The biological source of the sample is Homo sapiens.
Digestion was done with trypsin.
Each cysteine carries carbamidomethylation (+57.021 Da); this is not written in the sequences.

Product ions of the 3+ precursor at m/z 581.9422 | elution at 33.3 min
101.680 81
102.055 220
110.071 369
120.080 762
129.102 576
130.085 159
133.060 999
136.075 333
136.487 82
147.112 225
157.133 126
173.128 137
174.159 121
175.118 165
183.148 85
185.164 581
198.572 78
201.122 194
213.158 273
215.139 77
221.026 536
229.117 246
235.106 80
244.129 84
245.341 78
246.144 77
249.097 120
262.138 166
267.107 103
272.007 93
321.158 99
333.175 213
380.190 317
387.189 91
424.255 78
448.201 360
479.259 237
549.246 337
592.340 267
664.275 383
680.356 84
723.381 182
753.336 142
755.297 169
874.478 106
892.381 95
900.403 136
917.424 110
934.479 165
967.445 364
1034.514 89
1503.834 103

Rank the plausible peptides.
1) VIEHIMEDLDTN(+0.98)ADK	99%

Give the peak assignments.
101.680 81 unassigned
102.055 220 E immonium
110.071 369 H immonium
120.080 762 unassigned
129.102 576 y1-H2O
130.085 159 y1-NH3
133.060 999 unassigned
136.075 333 unassigned
136.487 82 unassigned
147.112 225 y1
157.133 126 unassigned
173.128 137 unassigned
174.159 121 unassigned
175.118 165 unassigned
183.148 85 unassigned
185.164 581 a2
198.572 78 unassigned
201.122 194 unassigned
213.158 273 b2
215.139 77 unassigned
221.026 536 unassigned
229.117 246 unassigned
235.106 80 unassigned
244.129 84 y2-H2O
245.341 78 unassigned
246.144 77 unassigned
249.097 120 unassigned
262.138 166 y2
267.107 103 unassigned
272.007 93 unassigned
321.158 99 unassigned
333.175 213 y3
380.190 317 IEH internal
387.189 91 unassigned
424.255 78 unassigned
448.201 360 y4
479.259 237 b4
549.246 337 y5
592.340 267 b5
664.275 383 y6
680.356 84 unassigned
723.381 182 b6
753.336 142 unassigned
755.297 169 unassigned
874.478 106 unassigned
892.381 95 y8
900.403 136 unassigned
917.424 110 unassigned
934.479 165 unassigned
967.445 364 b8
1034.514 89 unassigned
1503.834 103 unassigned